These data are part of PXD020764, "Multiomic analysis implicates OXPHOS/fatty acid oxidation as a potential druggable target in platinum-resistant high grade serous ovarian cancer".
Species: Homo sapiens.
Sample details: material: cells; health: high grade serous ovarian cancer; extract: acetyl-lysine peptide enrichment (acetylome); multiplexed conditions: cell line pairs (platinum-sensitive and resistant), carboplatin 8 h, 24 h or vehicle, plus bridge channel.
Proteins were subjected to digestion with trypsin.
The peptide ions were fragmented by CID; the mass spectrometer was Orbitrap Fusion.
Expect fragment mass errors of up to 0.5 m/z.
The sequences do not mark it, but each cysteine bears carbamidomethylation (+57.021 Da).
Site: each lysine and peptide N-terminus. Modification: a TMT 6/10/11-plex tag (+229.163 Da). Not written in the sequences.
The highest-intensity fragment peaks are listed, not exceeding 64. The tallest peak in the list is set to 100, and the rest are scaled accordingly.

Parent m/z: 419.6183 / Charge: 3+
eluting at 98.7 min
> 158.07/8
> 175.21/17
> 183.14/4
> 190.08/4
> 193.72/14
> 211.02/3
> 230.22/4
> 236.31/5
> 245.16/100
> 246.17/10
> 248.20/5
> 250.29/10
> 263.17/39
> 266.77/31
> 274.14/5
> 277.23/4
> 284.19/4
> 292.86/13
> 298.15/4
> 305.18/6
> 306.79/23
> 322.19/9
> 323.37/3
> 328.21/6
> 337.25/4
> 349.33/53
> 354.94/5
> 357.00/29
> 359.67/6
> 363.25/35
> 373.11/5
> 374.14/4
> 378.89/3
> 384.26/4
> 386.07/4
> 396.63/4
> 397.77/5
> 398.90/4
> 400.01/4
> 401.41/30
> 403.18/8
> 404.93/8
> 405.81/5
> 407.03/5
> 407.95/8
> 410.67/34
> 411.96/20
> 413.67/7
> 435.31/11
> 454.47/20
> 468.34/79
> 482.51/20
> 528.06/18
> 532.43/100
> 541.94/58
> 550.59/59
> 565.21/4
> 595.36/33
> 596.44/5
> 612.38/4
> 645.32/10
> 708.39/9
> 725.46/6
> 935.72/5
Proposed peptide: RLLLPLFR
Conf.: very high, 99%
Mods: only the fixed ones; Formula: C58[13C]4H106N15[15N]O11; Theoretical neutral mass: 1255.8332 Da; Share of listed intensity explained: 43%; Bonds covered: 7 of 7; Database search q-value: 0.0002; Organism: Homo sapiens; Neutral mass: 1255.833 Da; Order not shown by the fragments: none
Explained peaks: [(175.21, "y1"), (322.19, "y2"), (435.31, "y3"), (532.43, "y4"), (266.77, "y4^2"), (645.32, "y5"), (193.72, "b1^2"), (250.29, "b2^2"), (612.38, "b3"), (306.79, "b3^2"), (725.46, "b4"), (363.25, "b4^2"), (411.96, "b5^2"), (935.72, "b6"), (468.34, "b6^2"), (541.94, "b7^2"), (305.18, "y2-NH3"), (482.51, "b2-NH3")]